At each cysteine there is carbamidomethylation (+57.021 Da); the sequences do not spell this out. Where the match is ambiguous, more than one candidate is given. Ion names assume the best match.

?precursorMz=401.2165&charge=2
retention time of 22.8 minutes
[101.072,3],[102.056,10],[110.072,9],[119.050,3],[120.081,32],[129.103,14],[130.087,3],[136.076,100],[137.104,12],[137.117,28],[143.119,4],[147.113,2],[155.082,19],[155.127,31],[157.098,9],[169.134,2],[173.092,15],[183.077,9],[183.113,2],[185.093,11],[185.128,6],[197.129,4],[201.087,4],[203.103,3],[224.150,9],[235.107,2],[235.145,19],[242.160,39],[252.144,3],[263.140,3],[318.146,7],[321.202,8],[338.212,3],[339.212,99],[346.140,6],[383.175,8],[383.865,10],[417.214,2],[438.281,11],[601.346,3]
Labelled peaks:
155.127: y1 +K[+8.0142]
242.160: y2 +S
339.212: y3 +P
438.281: y4 +V
601.346: y5 +Y
201.087: b2 +EA
137.117: y1-H2O
224.150: y2-H2O
321.202: y3-H2O
183.077: b2-H2O
346.140: b3-H2O
102.056: a1
173.092: a2
157.098: internal-PS-CO
169.134: internal-VP-CO
185.093: internal-PS
197.129: internal-VP
235.107: internal-AY
235.145: internal-YV-CO
263.140: internal-YV
136.076: Imm-Y
Best match: EAYVPSK[+8.0142] (99%)
PTMs: a heavy SILAC label on K7
Error: +3.1 ppm
Explained intensity: 74%
Measured neutral mass: 800.418 Da

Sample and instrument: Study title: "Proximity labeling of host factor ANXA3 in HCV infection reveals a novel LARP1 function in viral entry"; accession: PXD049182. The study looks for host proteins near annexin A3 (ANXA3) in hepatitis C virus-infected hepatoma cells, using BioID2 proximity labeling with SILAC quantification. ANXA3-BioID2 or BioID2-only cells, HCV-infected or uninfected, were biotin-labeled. Sample details: organism: Homo sapiens; hepatitis C virus; strain: Huh7.5; material: cell lysate streptavidin pull-down; extract: biotinylated proteins, streptavidin enrichment, in-gel trypsin digest. Protease used: trypsin. Acquired on Q Exactive with HCD.